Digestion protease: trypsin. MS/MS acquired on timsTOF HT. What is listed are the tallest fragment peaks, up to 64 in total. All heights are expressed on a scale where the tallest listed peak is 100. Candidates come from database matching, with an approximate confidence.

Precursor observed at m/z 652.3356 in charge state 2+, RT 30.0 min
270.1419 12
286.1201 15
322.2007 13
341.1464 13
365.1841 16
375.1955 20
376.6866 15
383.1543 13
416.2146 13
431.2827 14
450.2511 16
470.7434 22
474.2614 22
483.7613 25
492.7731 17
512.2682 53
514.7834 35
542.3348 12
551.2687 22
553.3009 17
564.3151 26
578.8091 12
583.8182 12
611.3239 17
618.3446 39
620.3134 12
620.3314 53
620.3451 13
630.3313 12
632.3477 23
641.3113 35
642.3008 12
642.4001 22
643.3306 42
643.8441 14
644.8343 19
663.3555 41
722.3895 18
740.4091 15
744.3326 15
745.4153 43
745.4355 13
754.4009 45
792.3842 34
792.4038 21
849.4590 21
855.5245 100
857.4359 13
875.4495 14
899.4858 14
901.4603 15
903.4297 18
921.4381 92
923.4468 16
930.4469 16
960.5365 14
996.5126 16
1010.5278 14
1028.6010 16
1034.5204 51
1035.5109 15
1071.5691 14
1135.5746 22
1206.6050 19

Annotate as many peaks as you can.
365.1841 (y3+ +AM(+15.99)K), 663.3555 (y6+ +INA), 792.3842 (y7+ +E), 921.4381 (y8+ +E), 1034.5204 (y9+ +I), 1135.5746 (y10+ +T), 1206.6050 (y11+ +A), 270.1419 (b3+ +PAT), 512.2682 (b5+ +IE), 641.3113 (b6+ +E), 754.4009 (b7+ +I), 1010.5278 (b10+ +NAA), 857.4359 (y8-CH4SO+), 903.4297 (y8-H2O+), 1071.5691 (y10-CH4SO+), 620.3314 (parent-CH4SO++), 643.3306 (parent-H2O++)

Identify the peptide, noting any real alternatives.
PATIEEINAAM(+15.99)K, 0.99

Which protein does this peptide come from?
glyceraldehyde-3-phosphate dehydrogenase (NAD(P)(+)) (phosphorylating) (NEF87_004364, A0ABY6HZS9), residues 253 to 264.